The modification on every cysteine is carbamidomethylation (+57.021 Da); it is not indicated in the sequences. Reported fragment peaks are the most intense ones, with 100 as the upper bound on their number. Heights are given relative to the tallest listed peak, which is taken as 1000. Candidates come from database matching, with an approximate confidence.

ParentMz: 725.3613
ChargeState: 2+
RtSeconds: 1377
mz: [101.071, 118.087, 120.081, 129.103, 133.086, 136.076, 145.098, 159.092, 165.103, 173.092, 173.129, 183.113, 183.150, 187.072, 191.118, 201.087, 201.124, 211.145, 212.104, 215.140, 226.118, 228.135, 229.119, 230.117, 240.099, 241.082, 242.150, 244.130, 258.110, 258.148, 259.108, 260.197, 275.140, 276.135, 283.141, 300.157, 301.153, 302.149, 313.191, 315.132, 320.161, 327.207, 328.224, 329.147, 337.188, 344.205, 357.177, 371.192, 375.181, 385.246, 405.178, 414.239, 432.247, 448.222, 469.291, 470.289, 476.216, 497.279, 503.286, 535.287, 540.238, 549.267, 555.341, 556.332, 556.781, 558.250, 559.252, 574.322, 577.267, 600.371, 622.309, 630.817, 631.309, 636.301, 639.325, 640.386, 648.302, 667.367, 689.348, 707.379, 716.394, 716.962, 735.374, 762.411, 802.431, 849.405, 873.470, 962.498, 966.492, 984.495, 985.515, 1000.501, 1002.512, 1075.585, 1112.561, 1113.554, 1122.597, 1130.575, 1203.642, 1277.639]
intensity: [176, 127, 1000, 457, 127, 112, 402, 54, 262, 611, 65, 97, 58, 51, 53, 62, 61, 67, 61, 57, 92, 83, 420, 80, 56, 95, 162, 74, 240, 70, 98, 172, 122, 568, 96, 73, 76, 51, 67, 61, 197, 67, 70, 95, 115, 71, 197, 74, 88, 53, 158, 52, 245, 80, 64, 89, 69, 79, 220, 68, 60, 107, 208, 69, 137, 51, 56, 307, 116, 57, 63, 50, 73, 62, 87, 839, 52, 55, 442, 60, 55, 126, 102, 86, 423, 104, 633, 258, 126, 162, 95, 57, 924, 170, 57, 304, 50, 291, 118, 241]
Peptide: TAFQEALDAAGDKL (prob. 0.99)
Theoretical neutral mass: 1448.7147 Da | Explained intensity: 60% | Cleavages seen: 10 of 13 | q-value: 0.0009 | Species: Homo sapiens | Termini: one end was not made by the enzyme
Ions assigned: {"120.081": "immonium F", "1002.512": "y10", "873.470": "y9", "173.092": "b2", "276.135": "internal-FQ", "689.348": "y7", "802.431": "y8", "229.119": "internal-LD", "145.098": "a2", "574.322": "y6", "1113.554": "y11-NH3", "1130.575": "y11", "432.247": "y4", "1277.639": "y12", "258.110": "internal-QE", "503.286": "y5", "320.161": "b3", "101.071": "immonium Q", "260.197": "y2", "984.495": "y10-H2O", "405.178": "internal-FQE", "556.781": "y11-H2O^2", "577.267": "b5", "549.267": "a5", "329.147": "internal-QEA", "639.325": "y12^2", "448.222": "b4", "301.153": "internal-GDK", "371.192": "internal-ALDA", "244.130": "internal-DK", "300.157": "internal-ALD", "476.216": "internal-AFQE", "201.087": "internal-EA", "315.132": "internal-DAAG", "201.124": "internal-LD-CO", "1112.561": "y11-H2O", "559.252": "b5-H2O", "240.099": "internal-QE-H2O", "648.302": "b6", "414.239": "y4-H2O", "302.149": "b3-H2O", "187.072": "internal-DA", "630.817": "y12-NH3^2"}

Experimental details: The sample analysed here came from Homo sapiens. Experimental condition: material: sperm; extract: acid-extracted protamines, gel bands of protamine 1 and 2. The enzyme used for digestion was trypsin. Spectra were acquired on Orbitrap Fusion Lumos.